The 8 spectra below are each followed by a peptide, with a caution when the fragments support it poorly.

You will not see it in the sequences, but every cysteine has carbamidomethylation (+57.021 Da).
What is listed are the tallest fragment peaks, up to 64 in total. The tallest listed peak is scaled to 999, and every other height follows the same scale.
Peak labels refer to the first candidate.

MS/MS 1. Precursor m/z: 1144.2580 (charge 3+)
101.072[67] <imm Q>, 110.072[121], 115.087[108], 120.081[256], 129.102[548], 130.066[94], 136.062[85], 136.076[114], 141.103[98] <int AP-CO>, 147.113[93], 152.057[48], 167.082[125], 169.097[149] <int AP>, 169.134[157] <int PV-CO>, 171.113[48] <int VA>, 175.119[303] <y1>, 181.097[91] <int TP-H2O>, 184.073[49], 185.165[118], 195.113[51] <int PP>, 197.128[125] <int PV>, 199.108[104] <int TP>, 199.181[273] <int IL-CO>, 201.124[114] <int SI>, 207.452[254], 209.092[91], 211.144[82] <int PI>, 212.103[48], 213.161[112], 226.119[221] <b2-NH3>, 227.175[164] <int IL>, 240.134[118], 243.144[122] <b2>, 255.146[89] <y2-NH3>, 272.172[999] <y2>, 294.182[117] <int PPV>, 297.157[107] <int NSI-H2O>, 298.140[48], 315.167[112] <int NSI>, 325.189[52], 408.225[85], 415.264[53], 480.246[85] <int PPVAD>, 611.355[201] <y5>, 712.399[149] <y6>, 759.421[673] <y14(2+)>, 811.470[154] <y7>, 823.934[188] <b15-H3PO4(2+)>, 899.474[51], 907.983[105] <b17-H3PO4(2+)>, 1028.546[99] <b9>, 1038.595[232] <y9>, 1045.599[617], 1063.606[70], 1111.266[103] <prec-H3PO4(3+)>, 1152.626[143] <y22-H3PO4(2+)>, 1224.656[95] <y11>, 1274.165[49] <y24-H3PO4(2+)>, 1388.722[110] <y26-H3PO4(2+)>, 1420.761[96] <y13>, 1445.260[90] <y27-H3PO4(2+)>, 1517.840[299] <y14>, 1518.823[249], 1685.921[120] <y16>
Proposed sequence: KNSILTQNEPQRAPS(ph)PAPPVADQVVTPIEPR with an M+1 precursor 99%
Mods: phosphorylation on S15 | Chemical formula: C146H242N43O50P | Monoisotopic mass: 3428.7453 Da | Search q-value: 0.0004

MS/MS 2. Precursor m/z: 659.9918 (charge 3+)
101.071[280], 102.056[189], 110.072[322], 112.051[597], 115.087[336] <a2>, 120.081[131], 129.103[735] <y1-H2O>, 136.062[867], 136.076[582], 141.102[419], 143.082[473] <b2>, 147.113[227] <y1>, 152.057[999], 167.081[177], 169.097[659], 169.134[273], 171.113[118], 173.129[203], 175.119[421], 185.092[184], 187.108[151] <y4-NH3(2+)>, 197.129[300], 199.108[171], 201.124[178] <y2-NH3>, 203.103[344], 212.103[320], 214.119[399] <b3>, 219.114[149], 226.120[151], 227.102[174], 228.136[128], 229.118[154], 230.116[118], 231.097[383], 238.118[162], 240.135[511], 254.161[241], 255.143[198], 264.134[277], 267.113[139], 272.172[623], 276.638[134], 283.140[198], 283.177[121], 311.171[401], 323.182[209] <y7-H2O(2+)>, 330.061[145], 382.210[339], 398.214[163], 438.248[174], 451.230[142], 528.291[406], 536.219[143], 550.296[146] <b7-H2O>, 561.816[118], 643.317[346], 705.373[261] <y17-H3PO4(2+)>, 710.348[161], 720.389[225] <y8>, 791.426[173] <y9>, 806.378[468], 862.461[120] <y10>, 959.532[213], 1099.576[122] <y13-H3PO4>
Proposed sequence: AAAASVPAAAAS(ph)PAAGTATATAK 75% / AAAAS(ph)VPAAAASPAAGTATATAK 15%
The peaks do not settle the modification site.

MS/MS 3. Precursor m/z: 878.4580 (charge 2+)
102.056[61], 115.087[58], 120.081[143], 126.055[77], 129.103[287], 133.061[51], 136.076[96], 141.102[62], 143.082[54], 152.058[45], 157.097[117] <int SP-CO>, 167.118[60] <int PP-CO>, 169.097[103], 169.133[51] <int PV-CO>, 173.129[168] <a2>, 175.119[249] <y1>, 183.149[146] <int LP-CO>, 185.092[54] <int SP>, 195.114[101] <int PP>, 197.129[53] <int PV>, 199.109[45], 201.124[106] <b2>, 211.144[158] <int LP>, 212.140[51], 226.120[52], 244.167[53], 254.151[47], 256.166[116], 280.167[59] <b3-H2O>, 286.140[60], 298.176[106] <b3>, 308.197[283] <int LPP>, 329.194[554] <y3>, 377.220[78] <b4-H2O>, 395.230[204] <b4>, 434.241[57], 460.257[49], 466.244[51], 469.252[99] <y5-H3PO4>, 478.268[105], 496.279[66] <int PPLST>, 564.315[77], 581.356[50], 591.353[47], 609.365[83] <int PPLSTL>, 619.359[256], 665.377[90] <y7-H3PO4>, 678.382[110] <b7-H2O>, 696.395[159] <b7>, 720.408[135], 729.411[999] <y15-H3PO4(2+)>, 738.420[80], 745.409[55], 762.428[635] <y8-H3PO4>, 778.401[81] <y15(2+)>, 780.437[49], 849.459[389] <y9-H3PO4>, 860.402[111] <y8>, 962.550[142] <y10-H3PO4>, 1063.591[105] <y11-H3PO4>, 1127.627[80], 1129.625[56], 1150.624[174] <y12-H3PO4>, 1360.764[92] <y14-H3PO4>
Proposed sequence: SLPPLSTLSPPVAS(ph)PGR 99%
Mods: phosphorylation on S14 | Chemical formula: C75H127N20O26P | Monoisotopic mass: 1754.8968 Da | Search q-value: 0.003

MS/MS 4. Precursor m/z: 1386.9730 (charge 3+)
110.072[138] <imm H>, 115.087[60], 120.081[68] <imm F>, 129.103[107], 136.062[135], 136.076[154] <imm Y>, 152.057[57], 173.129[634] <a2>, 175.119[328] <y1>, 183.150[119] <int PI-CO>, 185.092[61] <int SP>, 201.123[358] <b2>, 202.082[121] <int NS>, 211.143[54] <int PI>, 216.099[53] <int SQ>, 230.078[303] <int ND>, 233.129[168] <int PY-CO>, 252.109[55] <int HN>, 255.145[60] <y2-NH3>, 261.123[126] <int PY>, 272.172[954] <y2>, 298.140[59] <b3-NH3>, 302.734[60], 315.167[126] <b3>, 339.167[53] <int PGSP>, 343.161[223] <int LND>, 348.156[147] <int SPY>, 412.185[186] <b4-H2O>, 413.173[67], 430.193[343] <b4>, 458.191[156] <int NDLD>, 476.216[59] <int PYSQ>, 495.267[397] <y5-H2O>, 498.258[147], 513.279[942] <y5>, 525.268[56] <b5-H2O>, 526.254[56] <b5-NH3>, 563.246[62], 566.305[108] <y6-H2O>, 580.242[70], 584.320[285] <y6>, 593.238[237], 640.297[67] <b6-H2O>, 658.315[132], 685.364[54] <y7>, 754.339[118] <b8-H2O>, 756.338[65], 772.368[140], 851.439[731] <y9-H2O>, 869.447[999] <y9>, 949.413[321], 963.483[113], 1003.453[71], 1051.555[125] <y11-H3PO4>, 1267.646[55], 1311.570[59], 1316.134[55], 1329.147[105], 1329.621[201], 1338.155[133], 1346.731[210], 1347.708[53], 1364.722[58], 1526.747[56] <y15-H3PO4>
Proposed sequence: SLNDLDGGIGGFGFTGQHNPIAYNSPYSQS(ph)IPSTAPGSPR with an M+2 precursor 50% / SLNDLDGGIGGFGFTGQHNPIAYNSPYSQSIPS(ph)TAPGSPR with an M+2 precursor 35%
The peaks do not settle the modification site.

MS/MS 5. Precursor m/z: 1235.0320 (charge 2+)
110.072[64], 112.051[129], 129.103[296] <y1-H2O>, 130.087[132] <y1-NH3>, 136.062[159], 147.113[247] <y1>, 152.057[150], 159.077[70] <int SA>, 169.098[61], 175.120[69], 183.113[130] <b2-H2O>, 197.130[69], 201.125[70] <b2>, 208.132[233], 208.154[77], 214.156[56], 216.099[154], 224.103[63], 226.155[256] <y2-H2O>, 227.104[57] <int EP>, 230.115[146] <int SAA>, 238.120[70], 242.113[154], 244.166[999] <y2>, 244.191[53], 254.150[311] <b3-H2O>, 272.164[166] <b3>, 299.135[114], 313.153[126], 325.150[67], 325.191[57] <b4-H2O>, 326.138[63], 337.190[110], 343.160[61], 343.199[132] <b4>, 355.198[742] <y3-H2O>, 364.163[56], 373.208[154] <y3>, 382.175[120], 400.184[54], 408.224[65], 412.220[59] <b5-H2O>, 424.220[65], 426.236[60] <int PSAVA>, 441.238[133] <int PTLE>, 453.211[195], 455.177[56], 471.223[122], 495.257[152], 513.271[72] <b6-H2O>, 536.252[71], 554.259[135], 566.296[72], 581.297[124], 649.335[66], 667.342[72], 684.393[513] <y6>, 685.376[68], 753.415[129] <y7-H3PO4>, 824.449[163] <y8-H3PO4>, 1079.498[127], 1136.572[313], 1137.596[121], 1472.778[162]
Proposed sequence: LSAASTAT(ph)PSAVAS(ph)ATAS(ph)PTLEPK 45% / LSAASTATPS(ph)AVAS(ph)ATAS(ph)PTLEPK 10% / LSAASTAT(ph)PS(ph)AVASATAS(ph)PTLEPK 10%
The peaks do not settle the modification site.

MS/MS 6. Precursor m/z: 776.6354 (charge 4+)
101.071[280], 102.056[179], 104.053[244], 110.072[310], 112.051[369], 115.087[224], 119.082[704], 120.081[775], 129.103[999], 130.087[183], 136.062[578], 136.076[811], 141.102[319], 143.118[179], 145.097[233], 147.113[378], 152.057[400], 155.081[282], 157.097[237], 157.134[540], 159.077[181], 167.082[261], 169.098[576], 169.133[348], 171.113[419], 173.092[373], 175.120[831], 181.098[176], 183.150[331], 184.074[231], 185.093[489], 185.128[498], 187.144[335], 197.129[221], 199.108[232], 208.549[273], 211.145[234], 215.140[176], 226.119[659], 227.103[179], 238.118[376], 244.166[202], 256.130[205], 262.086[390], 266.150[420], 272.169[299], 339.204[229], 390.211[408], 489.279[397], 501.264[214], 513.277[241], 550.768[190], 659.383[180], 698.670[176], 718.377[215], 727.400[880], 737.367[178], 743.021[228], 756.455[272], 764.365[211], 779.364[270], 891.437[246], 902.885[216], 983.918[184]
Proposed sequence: no confident match

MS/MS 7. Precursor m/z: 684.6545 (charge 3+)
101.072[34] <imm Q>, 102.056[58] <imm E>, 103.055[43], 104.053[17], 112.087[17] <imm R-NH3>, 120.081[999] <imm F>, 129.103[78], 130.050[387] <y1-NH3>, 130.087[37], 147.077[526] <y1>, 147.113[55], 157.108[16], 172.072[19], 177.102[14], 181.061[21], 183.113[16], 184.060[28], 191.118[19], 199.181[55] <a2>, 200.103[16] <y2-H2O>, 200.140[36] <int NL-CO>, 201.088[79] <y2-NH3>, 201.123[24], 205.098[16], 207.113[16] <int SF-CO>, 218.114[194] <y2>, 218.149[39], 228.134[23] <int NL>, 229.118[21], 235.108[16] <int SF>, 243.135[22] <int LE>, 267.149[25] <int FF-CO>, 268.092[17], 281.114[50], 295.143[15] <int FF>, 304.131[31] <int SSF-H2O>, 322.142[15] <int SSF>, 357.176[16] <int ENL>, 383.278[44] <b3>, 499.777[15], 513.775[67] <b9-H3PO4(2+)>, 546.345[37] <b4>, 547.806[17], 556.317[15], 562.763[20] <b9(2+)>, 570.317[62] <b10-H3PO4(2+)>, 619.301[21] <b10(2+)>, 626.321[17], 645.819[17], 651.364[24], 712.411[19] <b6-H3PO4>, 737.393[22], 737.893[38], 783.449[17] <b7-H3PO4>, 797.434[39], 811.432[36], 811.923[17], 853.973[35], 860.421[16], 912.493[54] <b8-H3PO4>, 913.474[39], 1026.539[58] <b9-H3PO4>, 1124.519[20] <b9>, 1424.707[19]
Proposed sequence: LIRYPS(ph)AENLESSFFAQ 99%
Mods: phosphorylation on S6 | Chemical formula: C90H135N22O31P | Monoisotopic mass: 2050.9401 Da | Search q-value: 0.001

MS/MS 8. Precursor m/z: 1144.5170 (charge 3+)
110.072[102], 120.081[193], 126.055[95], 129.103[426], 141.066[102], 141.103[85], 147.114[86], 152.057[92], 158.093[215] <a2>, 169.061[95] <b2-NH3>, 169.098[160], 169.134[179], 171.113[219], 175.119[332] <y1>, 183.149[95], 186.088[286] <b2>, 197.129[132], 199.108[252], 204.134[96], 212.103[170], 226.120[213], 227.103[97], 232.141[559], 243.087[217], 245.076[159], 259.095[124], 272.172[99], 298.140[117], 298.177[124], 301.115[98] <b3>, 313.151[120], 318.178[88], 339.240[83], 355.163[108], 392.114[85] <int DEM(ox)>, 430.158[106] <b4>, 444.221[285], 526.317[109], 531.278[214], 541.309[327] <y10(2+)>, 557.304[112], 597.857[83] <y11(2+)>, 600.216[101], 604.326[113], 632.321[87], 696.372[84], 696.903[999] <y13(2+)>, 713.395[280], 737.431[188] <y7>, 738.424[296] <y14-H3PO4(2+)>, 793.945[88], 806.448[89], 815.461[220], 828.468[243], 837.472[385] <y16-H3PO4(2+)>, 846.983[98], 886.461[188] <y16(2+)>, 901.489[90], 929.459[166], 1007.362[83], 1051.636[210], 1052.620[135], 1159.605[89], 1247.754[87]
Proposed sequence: NADEM(ox)GDSVS(ph)DLSQLPTT(ph)PTISTRPGPTPLR with an M+2 precursor 30% / NADEM(ox)GDS(ph)VSDLSQLPTT(ph)PTISTRPGPTPLR with an M+2 precursor 25% / NADEM(ox)GDSVSDLS(ph)QLPTT(ph)PTISTRPGPTPLR with an M+2 precursor 25%
The peaks do not settle the modification site.

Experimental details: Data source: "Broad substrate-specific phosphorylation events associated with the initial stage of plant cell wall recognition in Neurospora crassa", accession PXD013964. The specimen is from Neurospora crassa. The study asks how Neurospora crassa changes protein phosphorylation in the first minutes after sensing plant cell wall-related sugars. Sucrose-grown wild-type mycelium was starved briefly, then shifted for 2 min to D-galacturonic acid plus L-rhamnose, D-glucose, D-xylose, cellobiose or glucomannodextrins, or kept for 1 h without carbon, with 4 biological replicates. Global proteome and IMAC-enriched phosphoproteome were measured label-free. Peptides were generated by digestion with trypsin. The spectra were recorded on Q Exactive.